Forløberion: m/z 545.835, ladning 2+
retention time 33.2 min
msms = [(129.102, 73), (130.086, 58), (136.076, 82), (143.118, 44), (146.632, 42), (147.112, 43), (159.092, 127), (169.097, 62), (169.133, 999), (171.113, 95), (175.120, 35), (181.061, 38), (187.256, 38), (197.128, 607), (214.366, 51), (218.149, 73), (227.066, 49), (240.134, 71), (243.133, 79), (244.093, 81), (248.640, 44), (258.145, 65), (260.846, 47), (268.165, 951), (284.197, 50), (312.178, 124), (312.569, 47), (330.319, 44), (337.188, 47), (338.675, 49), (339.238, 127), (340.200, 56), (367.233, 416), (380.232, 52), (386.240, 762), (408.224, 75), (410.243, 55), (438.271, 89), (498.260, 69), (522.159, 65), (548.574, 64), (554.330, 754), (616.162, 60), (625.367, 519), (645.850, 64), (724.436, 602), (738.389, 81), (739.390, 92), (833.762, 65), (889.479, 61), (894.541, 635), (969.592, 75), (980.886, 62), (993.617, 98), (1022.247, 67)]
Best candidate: PVAVVAPAPAAK
Posterior probability: 0.99
Modified residues: none
Chemical formula: C51H87N13O13
Monoisotopic mass: 1089.6546 Da
Share of listed intensity explained: 77%
Cleavages seen: 9 of 11
Source protein: Light-harvesting protein (THSYN_30995, A0A2K8UII6)
Position in protein: 70-81
Protein's organism: Candidatus Thiodictyon
Measured neutral mass: 1089.655 Da
Interpreted peaks: 129.102 = y1-H2O; 130.086 = y1-NH3; 143.118 = internal-VA-CO; 147.112 = y1; 169.097 = internal-AP; 169.133 = a2; 171.113 = internal-VA; 197.128 = b2; 218.149 = y2; 240.134 = internal-APA; 268.165 = b3; 337.188 = internal-APAP; 339.238 = a4; 367.233 = b4; 386.240 = y4; 408.224 = internal-PAPAA; 554.330 = y6; 625.367 = y7; 724.436 = y8; 894.541 = y10; 993.617 = y11

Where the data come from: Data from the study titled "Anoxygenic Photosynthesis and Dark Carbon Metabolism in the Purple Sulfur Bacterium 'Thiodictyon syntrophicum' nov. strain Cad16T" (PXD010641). Organism(s): Candidatus Thiodictyon syntrophicum str. Cad16. Conditions of this sample: strain: Cad16T; genome: GCA_002813775.1; material: cells from in situ dialysis bag culture; medium: autotrophic Pfennig's medium II; setting: Lake Cadagno chemocline, in situ. Digestion protease: trypsin. Acquired on Q Exactive with HCD.